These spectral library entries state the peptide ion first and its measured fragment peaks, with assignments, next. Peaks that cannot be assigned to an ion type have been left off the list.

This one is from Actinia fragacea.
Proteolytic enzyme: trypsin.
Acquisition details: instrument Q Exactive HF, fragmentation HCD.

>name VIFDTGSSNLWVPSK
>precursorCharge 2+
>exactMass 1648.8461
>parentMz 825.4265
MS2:
120.081 248 immonium F
129.102 72 y1-H2O
130.086 83 y1-NH3
147.112 176 y1
159.092 44 immonium W
185.164 735 a2
213.159 359 b2
217.081 54 int. DT
234.144 102 y2
261.158 45 int. IF
313.186 56 y3-H2O
331.196 999 y3
364.147 83 int. FDT
430.263 219 y4
616.339 81 y5
930.495 63 y8
1017.519 64 y9
1034.521 113 b10
1074.548 202 y10
1175.591 150 y11
1290.624 122 y12
1419.681 44 y13-H2O
1437.700 254 y13
Certainty: confident